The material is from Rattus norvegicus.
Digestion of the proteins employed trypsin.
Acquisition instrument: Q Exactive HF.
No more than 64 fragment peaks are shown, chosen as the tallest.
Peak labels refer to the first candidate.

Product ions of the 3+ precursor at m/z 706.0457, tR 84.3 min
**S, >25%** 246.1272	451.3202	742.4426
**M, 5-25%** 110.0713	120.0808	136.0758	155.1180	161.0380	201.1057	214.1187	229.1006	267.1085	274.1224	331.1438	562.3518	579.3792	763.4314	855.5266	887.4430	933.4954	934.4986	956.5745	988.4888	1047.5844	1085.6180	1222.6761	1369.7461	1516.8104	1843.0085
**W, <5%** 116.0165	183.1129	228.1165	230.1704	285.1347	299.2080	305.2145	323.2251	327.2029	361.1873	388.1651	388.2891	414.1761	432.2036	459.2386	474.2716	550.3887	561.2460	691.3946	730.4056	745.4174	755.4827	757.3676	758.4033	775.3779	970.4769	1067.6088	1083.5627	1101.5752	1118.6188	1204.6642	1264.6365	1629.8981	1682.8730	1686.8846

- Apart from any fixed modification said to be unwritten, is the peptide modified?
  Yes, the peptide bears carbamidomethylation on C1 and a TMTpro tag on K15.

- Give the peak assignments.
  110.07 (imm H) | 120.08 (imm F) | 136.08 (imm Y) | 214.12 (int GGV) | 246.13 (a2) | 267.11 (int HE) | 274.12 (b2) | 285.13 (int FH) | 305.21 (tag ion) | 327.20 (int IGGV) | 331.14 (b3) | 388.17 (b4) | 414.18 (int FHE) | 432.20 (int FFH) | 451.32 (y1) | 561.25 (int FFHE) | 562.35 (y2-NH3) | 579.38 (y2) | 742.44 (y3) | 855.53 (y4) | 956.57 (y5) | 1067.61 (y6-H2O) | 1085.62 (y6) | 1204.66 (y7-H2O) | 1222.68 (y7) | 1369.75 (y8) | 1516.81 (y9) | 1629.90 (y10) | 1843.01 (y13)

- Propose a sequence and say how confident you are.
  C(+57.02)IGGVIFFHETLYQK(+304.21)
Conf.: 0.99

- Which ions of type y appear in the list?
  y1, y2, y3, y4, y5, y6, y7, y8, y9, y10 and y13.

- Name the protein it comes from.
  Fructose-bisphosphate aldolase C (Aldoc, P09117), residues 73 to 87.

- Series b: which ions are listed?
  b2, b3 and b4.